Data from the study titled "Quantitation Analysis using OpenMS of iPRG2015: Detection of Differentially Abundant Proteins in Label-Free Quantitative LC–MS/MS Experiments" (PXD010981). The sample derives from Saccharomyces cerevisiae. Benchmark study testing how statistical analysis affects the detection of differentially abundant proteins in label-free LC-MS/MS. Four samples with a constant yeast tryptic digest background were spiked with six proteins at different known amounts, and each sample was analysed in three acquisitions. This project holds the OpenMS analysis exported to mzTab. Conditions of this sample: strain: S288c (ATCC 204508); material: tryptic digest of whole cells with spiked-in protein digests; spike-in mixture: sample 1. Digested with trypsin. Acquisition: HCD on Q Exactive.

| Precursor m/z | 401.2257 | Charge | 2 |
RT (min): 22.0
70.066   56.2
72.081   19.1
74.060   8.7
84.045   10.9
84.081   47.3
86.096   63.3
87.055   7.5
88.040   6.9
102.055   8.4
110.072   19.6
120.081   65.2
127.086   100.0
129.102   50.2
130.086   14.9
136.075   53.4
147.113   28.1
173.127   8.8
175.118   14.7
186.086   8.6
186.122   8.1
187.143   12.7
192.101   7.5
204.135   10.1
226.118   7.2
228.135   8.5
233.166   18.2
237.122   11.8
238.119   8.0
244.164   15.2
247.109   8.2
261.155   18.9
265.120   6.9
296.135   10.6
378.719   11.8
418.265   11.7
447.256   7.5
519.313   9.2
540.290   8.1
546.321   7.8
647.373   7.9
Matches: {"[+57.0215]-PTVSVNK": "moderate, 75%"}
Measured neutral mass: 800.437 Da
Explained peaks:
70.066   56.2 = imm(P)
72.081   19.1 = imm(V)
74.060   8.7 = imm(T)
84.045   10.9 = ?
84.081   47.3 = imm(K-NH3)
86.096   63.3 = ?
87.055   7.5 = imm(N)
88.040   6.9 = ?
102.055   8.4 = ?
110.072   19.6 = ?
120.081   65.2 = ?
127.086   100.0 = a1
129.102   50.2 = y1-H2O
130.086   14.9 = y1-NH3
136.075   53.4 = ?
147.113   28.1 = y1
173.127   8.8 = ?
175.118   14.7 = ?
186.086   8.6 = ?
186.122   8.1 = ?
187.143   12.7 = ?
192.101   7.5 = ?
204.135   10.1 = ?
226.118   7.2 = ?
228.135   8.5 = a2
233.166   18.2 = ?
237.122   11.8 = ?
238.119   8.0 = b2-H2O
244.164   15.2 = ?
247.109   8.2 = ?
261.155   18.9 = y2
265.120   6.9 = ?
296.135   10.6 = ?
378.719   11.8 = ?
418.265   11.7 = ?
447.256   7.5 = y4
519.313   9.2 = ?
540.290   8.1 = ?
546.321   7.8 = y5
647.373   7.9 = y6